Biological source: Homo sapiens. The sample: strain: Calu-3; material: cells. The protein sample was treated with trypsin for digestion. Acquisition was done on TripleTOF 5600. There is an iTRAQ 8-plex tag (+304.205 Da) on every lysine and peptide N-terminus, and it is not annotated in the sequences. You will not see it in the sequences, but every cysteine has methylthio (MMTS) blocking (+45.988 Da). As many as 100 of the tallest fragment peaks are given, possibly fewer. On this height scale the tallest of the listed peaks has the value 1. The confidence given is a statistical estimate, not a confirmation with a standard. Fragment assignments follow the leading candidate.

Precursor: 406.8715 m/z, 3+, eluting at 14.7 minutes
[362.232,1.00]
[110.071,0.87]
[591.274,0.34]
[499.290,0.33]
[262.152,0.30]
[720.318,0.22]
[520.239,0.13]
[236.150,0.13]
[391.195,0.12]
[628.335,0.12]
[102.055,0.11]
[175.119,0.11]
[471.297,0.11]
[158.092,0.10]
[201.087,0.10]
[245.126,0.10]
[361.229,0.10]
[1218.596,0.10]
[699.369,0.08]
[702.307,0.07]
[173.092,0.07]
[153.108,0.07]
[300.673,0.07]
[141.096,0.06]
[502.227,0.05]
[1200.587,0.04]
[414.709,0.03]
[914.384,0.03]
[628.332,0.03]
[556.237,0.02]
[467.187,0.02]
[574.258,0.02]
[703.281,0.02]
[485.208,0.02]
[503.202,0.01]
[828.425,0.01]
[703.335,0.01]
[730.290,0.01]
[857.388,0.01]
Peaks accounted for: 175.119 [y1 +R], 262.152 [y2 +S], 391.195 [y3 +E], 520.239 [y4 +E], 591.274 [y5 +A], 720.318 [y6 +E], 857.388 [y7 +H], 362.232 [b1 +G], 499.290 [b2 +H], 628.335 [b3 +E], 699.369 [b4 +A], 828.425 [b5 +E], 414.709 [b5++], 158.092 [y1-NH3], 245.126 [y2-NH3], 502.227 [y4-H2O], 503.202 [y4-NH3], 574.258 [y5-NH3], 702.307 [y6-H2O], 703.281 [y6-NH3], 471.297 [a2], 1218.596 [precursor], 173.092 [EA-CO internal], 201.087 [EA internal], 467.187 [HEAE internal], 102.055 [imm. E], 110.071 [imm. H]
ID: GHEAEESR
Confidence in the match: very high
Modified residues: only the fixed ones; Monoisotopic mass: 1217.5943 Da; Mass error: -1.4 ppm; Share of listed intensity explained: 89%; Bond coverage: 7 of 7; From protein: Oxysterol-binding protein 1 (OSBP, P22059); Taxon: Homo sapiens; Precursor neutral mass: 1217.593 Da